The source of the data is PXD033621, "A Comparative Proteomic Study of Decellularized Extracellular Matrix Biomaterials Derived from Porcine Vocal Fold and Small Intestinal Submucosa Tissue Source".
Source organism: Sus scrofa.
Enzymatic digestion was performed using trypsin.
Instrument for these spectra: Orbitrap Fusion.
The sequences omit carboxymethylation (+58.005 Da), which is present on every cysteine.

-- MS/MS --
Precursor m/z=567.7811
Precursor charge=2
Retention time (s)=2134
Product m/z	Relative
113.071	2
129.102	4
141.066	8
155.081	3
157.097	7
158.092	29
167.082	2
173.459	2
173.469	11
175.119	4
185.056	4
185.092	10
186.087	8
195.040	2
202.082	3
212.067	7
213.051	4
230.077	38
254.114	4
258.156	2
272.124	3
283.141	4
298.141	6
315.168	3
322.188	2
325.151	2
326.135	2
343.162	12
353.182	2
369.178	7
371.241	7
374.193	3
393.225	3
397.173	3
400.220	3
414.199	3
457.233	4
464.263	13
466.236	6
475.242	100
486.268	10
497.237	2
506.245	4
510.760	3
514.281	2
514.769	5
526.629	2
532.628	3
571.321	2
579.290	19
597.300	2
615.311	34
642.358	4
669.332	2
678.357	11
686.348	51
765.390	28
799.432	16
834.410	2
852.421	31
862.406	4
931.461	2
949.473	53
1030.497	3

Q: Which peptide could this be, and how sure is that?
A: NAPSSVDAAFR (0.99)

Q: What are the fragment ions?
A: {"internal PS-CO": 157.097, "a2": 158.092, "internal PS-H2O": 167.082, "y1": 175.119, "internal PS": 185.092, "b2": 186.087, "internal PSS-H2O": 254.114, "internal PSS": 272.124, "b3": 283.141, "y2": 322.188, "internal APSS": 343.162, "y7-H2O 2+": 374.193, "y3": 393.225, "y4": 464.263, "y9-H2O 2+": 466.236, "y9 2+": 475.242, "y10 2+": 510.760, "y5": 579.290, "y6": 678.357, "y7": 765.390, "y8-H2O": 834.410, "y8": 852.421, "y9-H2O": 931.461, "y9": 949.473}

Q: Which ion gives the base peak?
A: For m/z 475.242, the assignment is y9 2+: the last 9 residues (PSSVDAAFR), charge 2+.

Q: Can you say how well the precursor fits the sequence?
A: Error +1.0 ppm vs. calculated m/z 567.7805.

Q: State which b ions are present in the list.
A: b2 and b3.